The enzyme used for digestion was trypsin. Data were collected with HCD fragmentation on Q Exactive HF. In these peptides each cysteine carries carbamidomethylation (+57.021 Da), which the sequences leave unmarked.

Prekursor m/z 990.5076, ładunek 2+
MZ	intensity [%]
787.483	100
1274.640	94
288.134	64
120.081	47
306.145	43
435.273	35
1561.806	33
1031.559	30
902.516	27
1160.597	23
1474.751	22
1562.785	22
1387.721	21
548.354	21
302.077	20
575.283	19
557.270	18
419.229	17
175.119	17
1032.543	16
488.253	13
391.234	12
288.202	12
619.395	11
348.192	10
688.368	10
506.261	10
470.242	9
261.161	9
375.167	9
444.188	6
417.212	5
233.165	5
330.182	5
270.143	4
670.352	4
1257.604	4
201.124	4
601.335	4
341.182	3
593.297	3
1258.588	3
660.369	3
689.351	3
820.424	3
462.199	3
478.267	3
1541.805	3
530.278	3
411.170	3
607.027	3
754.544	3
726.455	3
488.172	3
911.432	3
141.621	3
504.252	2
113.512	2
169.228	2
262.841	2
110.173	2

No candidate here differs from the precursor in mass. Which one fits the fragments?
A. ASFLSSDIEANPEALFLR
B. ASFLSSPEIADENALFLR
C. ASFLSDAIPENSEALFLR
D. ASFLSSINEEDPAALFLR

ASFLSSINEEDPAALFLR (D).

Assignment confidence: 0.99
Matched peaks:
120.081,immonium F
175.119,y1
201.124,internal LS
233.165,internal FL-CO
261.161,internal FL
288.134,b3-H2O
288.202,y2
306.145,b3
330.182,internal SFL-H2O
348.192,internal SFL
391.234,a4
419.229,b4
435.273,y3
478.267,a5
488.253,b5-H2O
506.261,b5
548.354,y4
575.283,b6-H2O
593.297,b6
619.395,y5
688.368,b7-H2O
787.483,y7
820.424,b8
902.516,y8
1031.559,y9
1160.597,y10
1257.604,y11-NH3
1274.640,y11
1387.721,y12
1474.751,y13
1561.806,y14